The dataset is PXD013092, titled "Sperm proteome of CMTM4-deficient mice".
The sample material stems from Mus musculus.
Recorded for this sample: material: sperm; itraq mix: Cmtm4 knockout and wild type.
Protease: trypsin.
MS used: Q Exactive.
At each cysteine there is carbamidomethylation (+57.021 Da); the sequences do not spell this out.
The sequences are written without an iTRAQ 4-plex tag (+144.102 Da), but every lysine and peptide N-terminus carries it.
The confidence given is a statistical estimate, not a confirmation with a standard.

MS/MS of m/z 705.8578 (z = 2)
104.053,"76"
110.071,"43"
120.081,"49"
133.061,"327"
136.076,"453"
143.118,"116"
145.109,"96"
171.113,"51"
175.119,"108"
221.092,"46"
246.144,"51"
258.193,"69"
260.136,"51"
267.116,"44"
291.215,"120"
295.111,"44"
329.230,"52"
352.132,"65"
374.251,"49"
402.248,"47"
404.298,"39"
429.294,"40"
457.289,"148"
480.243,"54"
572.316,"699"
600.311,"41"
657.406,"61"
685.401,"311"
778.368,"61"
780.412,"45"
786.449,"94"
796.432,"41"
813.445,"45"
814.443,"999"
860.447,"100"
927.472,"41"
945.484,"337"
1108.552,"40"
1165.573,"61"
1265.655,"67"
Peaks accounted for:
133.061: y1 +N
246.144: y2 +I
258.193: b1 +I
329.230: b2 +A
457.289: b3 +Q
572.316: b4 +D
685.401: b5 +L
814.443: b6 +E
945.484: b7 +M
1108.552: b8 +Y
1165.573: b9 +G
796.432: b6-H2O
927.472: b7-H2O
429.294: a3
657.406: a5
786.449: a6
143.118: internal GI-CO
171.113: internal GI
221.092: internal YG
267.116: internal MY-CO
295.111: internal MY
352.132: internal MYG
104.053: imm(M)
136.076: imm(Y)
145.109: whole tag
Proposed sequence: IAQDLEMYGIN - 99%
PTMs: only the fixed ones
Formula: C59[13C]3H99N14[15N]O20S
Calculated mass: 1409.6983 Da
Precursor error: +2.0 ppm
Share of listed intensity explained: 83%
Bond coverage: 10 of 10
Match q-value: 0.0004
Source protein: Ezrin (Ezr, P26040)
Species: Mus musculus